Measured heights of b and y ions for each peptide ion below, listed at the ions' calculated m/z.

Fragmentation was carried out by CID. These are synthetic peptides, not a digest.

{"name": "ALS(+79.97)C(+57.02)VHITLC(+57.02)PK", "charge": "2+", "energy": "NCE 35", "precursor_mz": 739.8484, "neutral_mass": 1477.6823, "mz": [244.166,352.127,366.210,374.646,404.196,434.739,481.712,484.273,512.157,517.280,538.254,564.289,611.226,618.328,647.788,666.796,704.330,731.412,748.285,861.369,868.471,962.417,967.539,1075.501,1127.570,1235.531,1294.568,1332.584], "intensity": [0.210,0.020,0.020,0.040,0.250,0.060,0.080,0.070,0.070,0.120,0.080,1.000,0.150,0.710,0.500,0.090,0.170,0.520,0.050,0.140,0.550,0.030,0.090,0.100,0.300,0.140,0.010,0.020], "label": ["y2","b3","y6²⁺","b6²⁺","y3","y7²⁺","b8²⁺","y8²⁺","b4","y4","b9²⁺","y9²⁺","b5","y5","y10²⁺","b11²⁺","y11²⁺","y6","b6","b7","y7","b8","y8","b9","y9","b10","y10","b11"]}

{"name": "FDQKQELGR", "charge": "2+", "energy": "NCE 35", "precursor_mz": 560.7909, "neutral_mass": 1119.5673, "mz": [391.161,429.743,474.267,487.257,519.256,602.326,647.315,730.421,776.357,858.479,889.441,946.463], "intensity": [0.068,0.727,0.545,0.318,0.068,1.000,0.136,0.523,0.114,0.114,0.068,0.023], "label": ["b3","y7²⁺","y4","y8²⁺","b4","y5","b5","y6","b6","y7","b7","b8"]}

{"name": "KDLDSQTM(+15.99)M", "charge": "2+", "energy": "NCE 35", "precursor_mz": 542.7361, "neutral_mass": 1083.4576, "mz": [244.129,280.140,297.094,344.169,357.213,394.693,398.141,468.211,472.240,526.200,559.272,613.232,687.331,728.259,788.378,841.343,935.414,956.370], "intensity": [0.056,0.033,0.522,0.033,0.267,0.056,0.711,1.000,0.611,0.267,0.211,0.411,0.700,0.233,0.733,0.078,0.989,0.011], "label": ["b2","b5²⁺","y2","b6²⁺","b3","b7²⁺","y3","b8²⁺","b4","y4","b5","y5","b6","y6","b7","y7","b8","y8"]}

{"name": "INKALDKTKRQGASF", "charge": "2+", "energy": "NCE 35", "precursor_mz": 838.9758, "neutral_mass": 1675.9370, "mz": [356.229,392.240,427.266,509.235,511.791,540.350,569.304,584.862,648.891,655.377,661.365,665.337,677.402,712.920,725.412,756.436,782.434,783.472,793.432,884.520,894.479,1012.615,1022.574,1137.601,1168.716,1250.685,1321.722,1449.817], "intensity": [0.030,0.050,0.070,0.010,0.020,0.170,0.020,0.060,0.100,0.340,0.080,0.290,0.030,0.460,0.520,0.300,0.320,0.160,0.210,0.030,0.380,0.230,1.000,0.350,0.130,0.320,0.280,0.030], "label": ["b3","b7²⁺","b4","y5","y9²⁺","b5","y10²⁺","b10²⁺","b11²⁺","b6","y12²⁺","y6","b12²⁺","b13²⁺","y13²⁺","b14²⁺","y14²⁺","b7","y7","b8","y8","b9","y9","y10","b10","y11","y12","y13"]}

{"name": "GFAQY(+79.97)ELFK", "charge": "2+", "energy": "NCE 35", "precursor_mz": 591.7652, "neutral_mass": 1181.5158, "mz": [205.097,276.134,294.181,390.172,404.193,407.265,454.202,489.720,536.308,563.254,647.223,779.338,889.349,907.396,978.433,1036.418], "intensity": [0.060,0.080,0.060,0.020,0.030,0.040,0.040,0.890,0.040,1.000,0.010,0.210,0.060,0.120,0.140,0.080], "label": ["b2","b3","y2","y5²⁺","b4","y3","y6²⁺","y7²⁺","y4","y8²⁺","b5","y5","b7","y6","y7","b8"]}

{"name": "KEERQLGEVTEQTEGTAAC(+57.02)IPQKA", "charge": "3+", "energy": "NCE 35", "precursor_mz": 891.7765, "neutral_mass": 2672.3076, "mz": [443.261,535.285,556.345,585.809,650.331,687.838,714.360,716.376,764.884,784.431,787.413,802.883,829.405,841.453,852.417,857.916,858.450,908.440,943.958,945.449,959.498,970.495,979.477,1016.519,1059.492,1066.020,1069.564,1116.034,1144.071,1145.562,1164.560,1170.611,1208.592,1228.590,1246.610,1273.114,1299.654,1374.668], "intensity": [0.280,0.040,0.050,0.030,0.060,0.020,0.100,0.070,0.090,0.050,0.120,0.040,0.220,0.020,0.020,0.040,0.130,0.050,0.130,0.040,0.050,0.060,0.120,0.160,0.140,0.010,0.040,1.000,0.030,0.080,0.020,0.010,0.040,0.170,0.070,0.020,0.030,0.020], "label": ["y4","b9²⁺","y5","b10²⁺","b11²⁺","y13²⁺","b12²⁺","y6","b13²⁺","b6","y7","y15²⁺","b14²⁺","b7","y16²⁺","b15²⁺","y8","b16²⁺","b17²⁺","y18²⁺","y9","b8","b18²⁺","y10","b19²⁺","y20²⁺","b9","b20²⁺","y21²⁺","y11","b21²⁺","b10","y22²⁺","b22²⁺","y12","y23²⁺","b11","y13"]}

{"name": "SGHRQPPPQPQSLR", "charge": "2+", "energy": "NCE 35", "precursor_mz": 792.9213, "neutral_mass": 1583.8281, "mz": [282.120,380.696,438.221,493.252,566.279,600.346,649.323,652.365,663.332,705.865,720.895,728.405,749.405,760.385,825.458,857.438,922.510,985.496,1019.563,1147.622,1210.608,1410.724], "intensity": [0.030,0.020,0.250,0.050,0.230,0.120,0.020,0.050,0.060,0.040,0.070,0.060,0.100,0.140,0.070,0.020,0.120,0.230,1.000,0.210,0.050,0.090], "label": ["b3","b7²⁺","b4","b9²⁺","b5","y5","b12²⁺","y11²⁺","b6","b13²⁺","y12²⁺","y6","y13²⁺","b7","y7","b8","y8","b9","y9","y10","b11","b13"]}

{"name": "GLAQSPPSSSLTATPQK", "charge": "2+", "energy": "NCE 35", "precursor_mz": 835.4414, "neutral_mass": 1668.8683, "mz": [370.208,372.224,457.241,473.272,544.309,554.293,607.325,645.357,651.346,714.870,738.378,750.389,758.441,806.931,825.410,845.473,912.442,932.505,1019.537,1025.526,1116.589,1126.574,1197.611,1213.642,1298.659,1300.674,1523.770], "intensity": [0.030,0.170,0.140,0.110,0.040,0.020,0.330,0.060,0.060,0.110,0.020,0.130,0.020,0.030,0.060,0.040,0.010,0.030,0.010,0.030,0.090,0.030,0.100,1.000,0.180,0.280,0.020], "label": ["b4","y3","b5","y4","y5","b6","y12²⁺","y6","b7","y14²⁺","b8","y15²⁺","y7","y16²⁺","b9","y8","b10","y9","y10","b11","y11","b12","b13","y12","b14","y13","b16"]}

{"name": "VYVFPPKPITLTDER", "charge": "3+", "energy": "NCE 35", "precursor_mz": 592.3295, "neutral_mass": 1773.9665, "mz": [175.119,260.622,263.139,304.162,317.164,362.207,367.688,416.242,419.188,464.768,472.756,509.276,520.236,521.310,536.803,571.834,585.330,606.329,628.376,633.856,678.900,703.381,707.390,734.368,736.413,756.925,800.935,831.476,838.456,944.505,1041.613,1142.661], "intensity": [0.030,0.020,0.180,0.130,0.040,0.180,0.020,0.010,0.040,0.040,0.040,0.180,0.140,0.060,0.040,0.120,0.060,0.020,0.070,1.000,0.050,0.020,0.950,0.050,0.060,0.690,0.030,0.020,0.060,0.020,0.020,0.010], "label": ["y1","y4²⁺","b2","y2","y5²⁺","b3","y6²⁺","b7²⁺","y3","b8²⁺","y8²⁺","b4","y4","b9²⁺","y9²⁺","b10²⁺","y10²⁺","b5","b11²⁺","y11²⁺","b12²⁺","b6","y12²⁺","y6","b13²⁺","y13²⁺","b14²⁺","b7","y14²⁺","y8","b9","b10"]}

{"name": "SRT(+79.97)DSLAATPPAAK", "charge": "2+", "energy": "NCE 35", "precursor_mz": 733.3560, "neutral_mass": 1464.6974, "mz": [218.150,244.140,289.187,328.192,363.711,386.240,406.171,420.253,425.154,483.293,492.213,521.282,540.181,584.340,589.266,611.789,627.213,655.377,660.303,689.840,726.414,740.297,811.335,839.499,882.372,926.531,983.419,1041.557,1080.472,1177.525,1222.572,1248.562,1319.599], "intensity": [0.010,0.060,0.050,0.040,0.010,0.180,0.050,0.020,0.090,1.000,0.070,0.030,0.250,0.290,0.080,0.130,0.090,0.300,0.080,0.090,0.130,0.050,0.170,0.100,0.180,0.310,0.280,0.210,0.160,0.020,0.030,0.050,0.080], "label": ["y2","b2","y3","y7²⁺","y8²⁺","y4","b7²⁺","y9²⁺","b3","y5","b9²⁺","y11²⁺","b4","y6","b11²⁺","y12²⁺","b5","y7","b13²⁺","y13²⁺","y8","b6","b7","y9","b8","y10","b9","y11","b10","b11","y12","b12","b13"]}

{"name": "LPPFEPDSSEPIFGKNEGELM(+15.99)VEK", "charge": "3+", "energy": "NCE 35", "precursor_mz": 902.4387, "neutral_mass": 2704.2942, "mz": [584.308,635.343,796.388,803.911,821.407,950.450,955.464,1061.504,1064.493,1099.494,1126.025,1199.560,1248.086,1249.609,1309.631], "intensity": [0.090,0.010,0.020,0.050,0.030,0.010,0.060,0.470,0.030,0.030,0.060,0.050,1.000,0.610,0.010], "label": ["b5","y5","b7","y14²⁺","y7","y8","y17²⁺","y19²⁺","y9","b10","y20²⁺","y21²⁺","y22²⁺","y11","b12"]}

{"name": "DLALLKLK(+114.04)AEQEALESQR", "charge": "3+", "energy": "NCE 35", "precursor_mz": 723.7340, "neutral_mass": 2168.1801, "mz": [229.118,300.155,303.178,390.210,413.239,480.741,505.324,519.252,526.324,540.842,545.262,580.781,605.364,632.336,654.419,669.393,701.850,703.373,733.914,758.392,767.503,769.433,822.439,825.975,832.416,878.981,890.496,934.012,935.523,960.474,971.042,998.042,1009.640,1080.678,1089.517,1160.554,1209.720], "intensity": [0.160,0.350,0.030,0.270,0.230,0.050,0.010,0.470,0.190,0.010,0.020,0.040,0.030,0.550,0.030,0.090,0.070,0.540,0.040,0.200,0.120,0.090,0.610,0.170,0.380,1.000,0.080,0.040,0.340,0.210,0.310,0.030,0.140,0.090,0.080,0.130,0.070], "label": ["b2","b3","y2","y3","b4","y8²⁺","b8²⁺","y4","b5","b9²⁺","y9²⁺","y10²⁺","b10²⁺","y5","b6","b11²⁺","y11²⁺","y6","b12²⁺","y12²⁺","b7","b13²⁺","y13²⁺","b14²⁺","y7","y14²⁺","b15²⁺","b16²⁺","y15²⁺","y8","y16²⁺","b17²⁺","b8","b9","y9","y10","b10"]}

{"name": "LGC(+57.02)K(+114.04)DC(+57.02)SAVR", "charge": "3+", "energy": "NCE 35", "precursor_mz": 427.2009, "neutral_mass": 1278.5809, "mz": [171.113,173.116,175.119,216.632,274.187,287.144,296.647,331.143,345.224,354.161,432.257,468.189,475.230,503.708,553.242,555.245,573.281,583.756,592.287,688.308,707.314,848.339], "intensity": [0.090,0.020,0.120,0.120,0.220,0.100,0.230,0.140,1.000,0.110,0.330,0.150,0.250,0.230,0.050,0.380,0.120,0.960,0.240,0.150,0.060,0.020], "label": ["b2","y3²⁺","y1","y4²⁺","y2","b4²⁺","y5²⁺","b3","y3","y6²⁺","y4","b7²⁺","y7²⁺","b8²⁺","b9²⁺","y8²⁺","b4","y9²⁺","y5","b5","y6","b6"]}